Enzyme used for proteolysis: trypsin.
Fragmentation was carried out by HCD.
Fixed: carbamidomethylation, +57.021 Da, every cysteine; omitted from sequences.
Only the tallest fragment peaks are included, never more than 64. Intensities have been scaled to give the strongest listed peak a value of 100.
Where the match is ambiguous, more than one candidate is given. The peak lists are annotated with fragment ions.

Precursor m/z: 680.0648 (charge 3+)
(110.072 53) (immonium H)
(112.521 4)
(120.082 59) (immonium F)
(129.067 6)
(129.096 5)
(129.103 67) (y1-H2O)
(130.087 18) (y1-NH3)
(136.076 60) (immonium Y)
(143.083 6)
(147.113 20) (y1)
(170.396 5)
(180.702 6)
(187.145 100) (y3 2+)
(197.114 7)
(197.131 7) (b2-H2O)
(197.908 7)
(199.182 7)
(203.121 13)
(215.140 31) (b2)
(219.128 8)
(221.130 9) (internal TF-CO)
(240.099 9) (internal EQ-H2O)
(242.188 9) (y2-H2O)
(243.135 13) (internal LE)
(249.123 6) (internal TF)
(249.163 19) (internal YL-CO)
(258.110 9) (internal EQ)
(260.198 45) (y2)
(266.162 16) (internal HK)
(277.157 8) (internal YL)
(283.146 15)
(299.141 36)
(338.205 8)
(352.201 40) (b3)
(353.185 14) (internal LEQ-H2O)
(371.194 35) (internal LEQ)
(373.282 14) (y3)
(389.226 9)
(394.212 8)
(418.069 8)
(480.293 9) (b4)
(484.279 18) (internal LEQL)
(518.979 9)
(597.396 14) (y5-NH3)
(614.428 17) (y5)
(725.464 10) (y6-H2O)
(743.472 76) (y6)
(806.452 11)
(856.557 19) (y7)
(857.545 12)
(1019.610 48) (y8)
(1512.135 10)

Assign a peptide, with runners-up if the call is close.
TLHKKTFYYLEQLILK (0.99)